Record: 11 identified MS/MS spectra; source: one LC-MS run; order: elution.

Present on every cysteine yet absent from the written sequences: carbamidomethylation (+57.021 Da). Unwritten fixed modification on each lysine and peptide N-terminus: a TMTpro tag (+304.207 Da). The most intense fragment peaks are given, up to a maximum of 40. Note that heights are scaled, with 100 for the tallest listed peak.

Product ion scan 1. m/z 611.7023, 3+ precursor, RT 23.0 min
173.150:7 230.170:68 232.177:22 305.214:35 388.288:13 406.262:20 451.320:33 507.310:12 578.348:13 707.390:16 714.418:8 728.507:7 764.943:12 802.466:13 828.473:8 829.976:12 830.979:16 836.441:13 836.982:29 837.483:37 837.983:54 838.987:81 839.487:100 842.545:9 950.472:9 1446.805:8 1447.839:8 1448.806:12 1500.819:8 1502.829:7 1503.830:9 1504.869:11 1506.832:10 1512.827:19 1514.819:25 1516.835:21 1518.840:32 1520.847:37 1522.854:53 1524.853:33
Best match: TTAEENKK
How sure: 90%
Mods: only the fixed ones | Residues the ladder does not order: E5-N6
Peak labels:
tag ion	305.214
y1	451.320
b1	406.262
b4	707.390
b3	578.348
b2	507.310
b6	950.472
y7 2+	714.418

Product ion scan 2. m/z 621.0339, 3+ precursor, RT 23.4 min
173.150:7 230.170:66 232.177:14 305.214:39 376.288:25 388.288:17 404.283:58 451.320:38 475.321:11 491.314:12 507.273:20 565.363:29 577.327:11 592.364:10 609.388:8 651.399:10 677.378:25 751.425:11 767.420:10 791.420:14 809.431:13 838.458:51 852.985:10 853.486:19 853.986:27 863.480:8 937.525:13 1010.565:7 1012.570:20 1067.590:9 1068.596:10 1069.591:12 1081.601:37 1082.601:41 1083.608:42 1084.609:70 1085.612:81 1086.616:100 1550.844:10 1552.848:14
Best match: SKSSPDAEK
How sure: 90%
Mods: only the fixed ones | Residues the ladder does not order: S1-S4, P5-D6, A7-E8
Peak labels:
tag ion	305.214
y1	451.320
y3	651.399
y5	863.480

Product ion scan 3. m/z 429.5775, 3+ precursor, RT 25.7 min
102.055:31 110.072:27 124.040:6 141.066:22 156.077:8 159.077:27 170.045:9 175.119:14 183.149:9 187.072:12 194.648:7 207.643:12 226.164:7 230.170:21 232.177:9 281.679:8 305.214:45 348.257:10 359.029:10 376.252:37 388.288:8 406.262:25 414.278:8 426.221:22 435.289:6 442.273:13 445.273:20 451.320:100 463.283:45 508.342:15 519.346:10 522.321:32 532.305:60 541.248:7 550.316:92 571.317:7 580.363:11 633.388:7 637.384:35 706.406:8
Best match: TLNLDHNR
How sure: 90%
Mods: only the fixed ones | Residues the ladder does not order: H6-N7
Peak labels:
tag ion	305.214
imm. H	110.072
b1	406.262
y3	426.221
y1	175.119
b2	519.346
y4	541.248
b3	633.388

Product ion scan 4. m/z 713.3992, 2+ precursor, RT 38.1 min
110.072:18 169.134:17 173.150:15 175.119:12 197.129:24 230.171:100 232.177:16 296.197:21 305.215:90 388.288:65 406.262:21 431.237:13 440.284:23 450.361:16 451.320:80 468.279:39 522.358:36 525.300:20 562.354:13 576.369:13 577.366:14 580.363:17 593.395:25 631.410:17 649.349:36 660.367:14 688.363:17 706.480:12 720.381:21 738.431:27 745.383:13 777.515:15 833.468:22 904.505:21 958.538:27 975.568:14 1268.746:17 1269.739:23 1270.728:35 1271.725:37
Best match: YGYGTEK
How sure: 99%
Mods: only the fixed ones | Residues the ladder does not order: none
Peak labels:
tag ion	305.215
y1	451.320
b1	468.279
y4	738.431
a1	440.284
b2	525.300
b3	688.363
y2	580.363
a3	660.367
b4	745.383
y2-H2O	562.354

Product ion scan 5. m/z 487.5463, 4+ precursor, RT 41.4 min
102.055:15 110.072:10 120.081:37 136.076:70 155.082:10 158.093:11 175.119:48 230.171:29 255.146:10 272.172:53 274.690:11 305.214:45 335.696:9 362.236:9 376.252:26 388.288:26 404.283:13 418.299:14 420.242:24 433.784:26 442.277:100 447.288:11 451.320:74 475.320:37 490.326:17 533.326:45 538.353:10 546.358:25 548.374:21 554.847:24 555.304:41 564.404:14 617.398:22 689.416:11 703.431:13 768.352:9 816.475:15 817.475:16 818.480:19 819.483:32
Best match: EKLEVDSSK
How sure: 99%
Mods: only the fixed ones | Residues the ladder does not order: E1-K2, V5-S7
Peak labels:
y1	451.320
tag ion	305.214
b2 2+	433.784
y5 2+	420.242
b4 2+	554.847
b3 2+	490.326
imm. E	102.055
y2	538.353

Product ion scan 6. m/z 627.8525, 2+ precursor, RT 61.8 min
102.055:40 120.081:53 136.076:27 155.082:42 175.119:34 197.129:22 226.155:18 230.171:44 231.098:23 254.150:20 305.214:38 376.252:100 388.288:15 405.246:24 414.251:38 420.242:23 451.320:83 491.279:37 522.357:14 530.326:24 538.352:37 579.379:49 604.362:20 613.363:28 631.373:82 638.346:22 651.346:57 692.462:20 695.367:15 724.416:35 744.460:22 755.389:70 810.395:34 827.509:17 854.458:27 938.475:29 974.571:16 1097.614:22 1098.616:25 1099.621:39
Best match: AIDFEISR
How sure: 90%
Mods: only the fixed ones | Residues the ladder does not order: I2-D3, F4-S7
Peak labels:
b1	376.252
y5	651.346
imm. F	120.081
imm. E	102.055
tag ion	305.214
y1	175.119
b3	604.362
Probably mixed in: DAFGDQPGVLGAK (3+, m/z 628.36): y1 451.320, b2 491.279, y2 522.357, y3 579.379, b3 638.346, y4 692.462, b4 695.367, b5 810.395

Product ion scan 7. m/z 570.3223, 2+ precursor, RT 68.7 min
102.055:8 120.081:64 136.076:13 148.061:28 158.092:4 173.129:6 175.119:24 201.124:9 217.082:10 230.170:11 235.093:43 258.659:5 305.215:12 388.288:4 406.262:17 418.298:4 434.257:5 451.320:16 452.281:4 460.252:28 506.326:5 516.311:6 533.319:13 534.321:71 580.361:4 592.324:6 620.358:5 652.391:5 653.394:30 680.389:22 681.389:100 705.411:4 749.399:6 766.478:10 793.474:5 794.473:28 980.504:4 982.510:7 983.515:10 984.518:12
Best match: FLDLGDR
How sure: 90%
Mods: only the fixed ones | Residues the ladder does not order: L2-D3, G5-D6
Peak labels:
imm. F	120.081
y4	460.252
y1	175.119
b3	680.389
tag ion	305.215
a3	652.391
b4	793.474
y1-NH3	158.092
b1	452.281

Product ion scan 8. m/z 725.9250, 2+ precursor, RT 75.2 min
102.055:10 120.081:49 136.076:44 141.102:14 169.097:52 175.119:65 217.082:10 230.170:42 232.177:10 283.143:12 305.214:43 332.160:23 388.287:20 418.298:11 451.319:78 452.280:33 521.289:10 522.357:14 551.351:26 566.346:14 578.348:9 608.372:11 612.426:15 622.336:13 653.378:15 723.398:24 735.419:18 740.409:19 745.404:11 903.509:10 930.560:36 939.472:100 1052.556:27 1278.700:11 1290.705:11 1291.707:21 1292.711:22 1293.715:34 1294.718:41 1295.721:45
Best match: TDTLVSIIER
How sure: 90%
Mods: only the fixed ones | Residues the ladder does not order: T1-D2, V5-E9
Peak labels:
y1	175.119
tag ion	305.214
y8	930.560
b4	735.419
b3	622.336
imm. E	102.055
b2	521.289
b6-H2O	903.509
Probably mixed in: FVGDTDLVLTASSDK (3+, m/z 726.07): y1 451.319, b2 551.351, y2 566.346, b3 608.372, y3 653.378, b4 723.398, y4 740.409, b6 939.472, b7 1052.556

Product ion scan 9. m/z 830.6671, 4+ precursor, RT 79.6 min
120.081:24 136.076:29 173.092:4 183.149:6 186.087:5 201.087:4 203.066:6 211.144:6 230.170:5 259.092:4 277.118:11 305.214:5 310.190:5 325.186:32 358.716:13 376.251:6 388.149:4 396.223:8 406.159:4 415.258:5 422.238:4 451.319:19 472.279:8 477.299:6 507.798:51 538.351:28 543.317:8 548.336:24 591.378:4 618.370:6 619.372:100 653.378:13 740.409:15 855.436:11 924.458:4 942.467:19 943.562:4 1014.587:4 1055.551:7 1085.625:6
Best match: ATAAPLNAAYTAEEFEFYLSDSDSK
How sure: 99%
Mods: only the fixed ones | Residues the ladder does not order: P5-A8, Y10-Y18
Peak labels:
b4	619.372
internal PLN	325.186
imm. Y	136.076
y2	538.351
b3	548.336
imm. F	120.081
y6	942.467
y1	451.319
y4	740.409
y3	653.378
internal EF	277.118
y5	855.436
internal APLN	396.223
y7	1055.551
b9	1085.625
internal PL-CO	183.149
internal PL	211.144
b2	477.299
internal SD	203.066
b1	376.251
tag ion	305.214
internal NA	186.087
a4	591.378
internal EE	259.092
y6-H2O	924.458
internal AE	201.087
internal EEF-H2O	388.149
internal EEF	406.159
b8	1014.587
internal TA	173.092

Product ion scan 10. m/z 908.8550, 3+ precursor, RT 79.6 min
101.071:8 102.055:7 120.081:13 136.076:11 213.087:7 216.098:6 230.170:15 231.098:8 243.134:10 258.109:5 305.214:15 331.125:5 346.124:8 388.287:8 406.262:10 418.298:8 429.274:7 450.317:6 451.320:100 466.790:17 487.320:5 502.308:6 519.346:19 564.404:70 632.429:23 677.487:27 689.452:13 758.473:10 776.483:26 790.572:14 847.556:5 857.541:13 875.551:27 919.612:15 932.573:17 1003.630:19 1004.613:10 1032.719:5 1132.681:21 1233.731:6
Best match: TILGSVGAETEDSQIELLLK
How sure: 99%
Mods: only the fixed ones | Residues the ladder does not order: A8-I15
Peak labels:
y1	451.320
y2	564.404
y3	677.487
b6	875.551
b5	776.483
b3	632.429
b2	519.346
b7	932.573
tag ion	305.214
y5	919.612
y4	790.572
b4	689.452
b6-H2O	857.541
b1	406.262
b5-H2O	758.473
internal IE	243.134
internal ET	231.098
internal TED	346.124
imm. Q	101.071
internal ET-H2O	213.087
imm. E	102.055
internal SQ	216.098
internal DSQ	331.125
a6	847.556
internal GAE	258.109

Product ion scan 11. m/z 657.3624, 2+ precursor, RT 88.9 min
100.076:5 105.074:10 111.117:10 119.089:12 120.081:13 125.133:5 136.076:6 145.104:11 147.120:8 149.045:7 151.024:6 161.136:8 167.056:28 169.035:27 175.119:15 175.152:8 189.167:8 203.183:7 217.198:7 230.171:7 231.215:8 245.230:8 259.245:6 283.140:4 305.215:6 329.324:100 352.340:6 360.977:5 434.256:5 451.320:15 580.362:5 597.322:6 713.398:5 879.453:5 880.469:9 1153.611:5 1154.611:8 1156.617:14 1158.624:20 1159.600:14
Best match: EYPNAFIR
How sure: 90%
Mods: only the fixed ones | Residues the ladder does not order: P3-A5, F6-I7
Peak labels:
y1	175.119
imm. F	120.081
y7	880.469
b2	597.322
tag ion	305.215
imm. Y	136.076
b5	879.453
b1	434.256

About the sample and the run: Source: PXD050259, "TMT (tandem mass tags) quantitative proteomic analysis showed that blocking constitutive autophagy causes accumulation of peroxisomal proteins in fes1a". The sample was obtained from Arabidopsis thaliana. Experimental condition: material: seedlings; medium: MS solid medium. Proteins were proteolysed with trypsin. Mass spectrometer: Q Exactive HF. Fragmentation method: HCD.